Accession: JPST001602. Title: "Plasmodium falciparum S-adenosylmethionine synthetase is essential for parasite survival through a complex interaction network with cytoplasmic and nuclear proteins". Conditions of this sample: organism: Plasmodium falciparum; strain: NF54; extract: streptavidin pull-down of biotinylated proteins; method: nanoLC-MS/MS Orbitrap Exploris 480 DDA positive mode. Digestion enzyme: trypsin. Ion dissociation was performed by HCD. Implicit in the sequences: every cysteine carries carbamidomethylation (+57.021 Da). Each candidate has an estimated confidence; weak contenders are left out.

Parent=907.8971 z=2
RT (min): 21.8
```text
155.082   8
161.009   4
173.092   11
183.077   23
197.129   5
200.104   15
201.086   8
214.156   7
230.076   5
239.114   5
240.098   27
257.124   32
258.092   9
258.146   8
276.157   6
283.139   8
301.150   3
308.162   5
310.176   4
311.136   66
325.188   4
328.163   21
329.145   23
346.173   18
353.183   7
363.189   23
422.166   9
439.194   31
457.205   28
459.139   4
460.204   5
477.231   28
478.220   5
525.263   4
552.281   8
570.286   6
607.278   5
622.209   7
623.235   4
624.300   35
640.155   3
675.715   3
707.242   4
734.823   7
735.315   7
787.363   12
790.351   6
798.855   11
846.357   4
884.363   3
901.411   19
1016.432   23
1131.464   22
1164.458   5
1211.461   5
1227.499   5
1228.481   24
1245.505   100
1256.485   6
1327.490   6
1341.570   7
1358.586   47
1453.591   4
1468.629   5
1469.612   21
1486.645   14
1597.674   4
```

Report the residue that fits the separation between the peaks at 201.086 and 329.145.
Observed 128.059, residue mass 128.059, matched to glutamine (Q).

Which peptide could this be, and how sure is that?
{"EAQQINDDNYFNSEK": "99%"}

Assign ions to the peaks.
173.092 (a2); 183.077 (b2-H2O); 200.104 (int(AQ)); 201.086 (b2); 230.076 (int(ND)); 257.124 (int(QQ)); 258.146 (y2-H2O); 276.157 (y2); 301.150 (a3); 311.136 (b3-H2O); 328.163 (int(AQQ)); 329.145 (b3); 363.189 (y3); 439.194 (b4-H2O); 457.205 (b4); 460.204 (y4-NH3); 477.231 (y4); 552.281 (b5-H2O); 570.286 (b5); 607.278 (y5-NH3); 624.300 (y5); 734.823 (y12-H2O++); 735.315 (y12-NH3++); 787.363 (y6); 798.855 (y13-H2O++); 901.411 (y7); 1016.432 (y8); 1131.464 (y9); 1227.499 (y10-H2O); 1228.481 (y10-NH3); 1245.505 (y10); 1341.570 (y11-NH3); 1358.586 (y11); 1468.629 (y12-H2O); 1469.612 (y12-NH3); 1486.645 (y12); 1597.674 (y13-NH3)

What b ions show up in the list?
b2, b3, b4 and b5.

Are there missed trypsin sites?
None were missed.